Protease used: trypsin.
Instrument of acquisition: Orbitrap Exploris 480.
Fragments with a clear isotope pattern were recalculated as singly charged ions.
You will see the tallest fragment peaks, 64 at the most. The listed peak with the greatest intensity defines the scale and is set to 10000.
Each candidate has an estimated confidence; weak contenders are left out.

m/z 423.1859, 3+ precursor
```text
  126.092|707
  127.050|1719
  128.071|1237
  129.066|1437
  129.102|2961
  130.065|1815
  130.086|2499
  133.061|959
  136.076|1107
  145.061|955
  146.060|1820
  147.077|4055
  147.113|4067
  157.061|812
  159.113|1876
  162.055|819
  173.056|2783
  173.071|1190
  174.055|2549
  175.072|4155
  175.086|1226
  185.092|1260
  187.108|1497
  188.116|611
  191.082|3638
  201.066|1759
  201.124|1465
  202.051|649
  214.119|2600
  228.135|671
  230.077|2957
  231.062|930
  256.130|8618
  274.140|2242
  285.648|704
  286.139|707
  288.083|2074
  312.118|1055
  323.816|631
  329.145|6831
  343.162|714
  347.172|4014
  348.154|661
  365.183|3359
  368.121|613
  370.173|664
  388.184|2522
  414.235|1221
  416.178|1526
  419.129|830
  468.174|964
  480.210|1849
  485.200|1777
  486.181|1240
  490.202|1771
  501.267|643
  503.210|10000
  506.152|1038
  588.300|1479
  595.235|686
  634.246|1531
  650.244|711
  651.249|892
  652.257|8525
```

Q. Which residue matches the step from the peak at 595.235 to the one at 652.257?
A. Delta = 57.022; match: glycine (G) (residue mass 57.021).

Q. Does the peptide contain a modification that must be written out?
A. Yes, the following: dioxidation on W10.

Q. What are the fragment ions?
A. y1 +K (147.113); y2 +W(+31.99) (365.183); y3 +D (480.210); y4 +D (595.235); y5 +G (652.257); b2 +SS (175.072); b3 +V (274.140); b4 +N (388.184); b5 +D (503.210); y1-H2O (129.102); y1-NH3 (130.086); y2-H2O (347.172); y2-NH3 (348.154); y5-H2O (634.246); b2-H2O (157.061); b3-H2O (256.130); b4-H2O (370.173); b5-H2O (485.200); b5-NH3 (486.181); a2 (147.077); GD-CO internal (145.061); SV-CO internal (159.113); GD internal (173.056); SV internal (187.108); VN internal (214.119); ND internal (230.077); DD internal (231.062); DIG internal (286.139); GDD internal (288.083); VND internal (329.145); NDI internal (343.162); SVND internal (416.178); GDDW(+31.99) internal (506.152)

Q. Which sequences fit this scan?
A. SSVNDIGDDW(+31.99)K
Confidence: probable
Lower-ranked matches: none close

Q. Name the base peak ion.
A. The identity of the m/z 503.210 peak is b5: the first 5 residues (SSVND), charge 1+.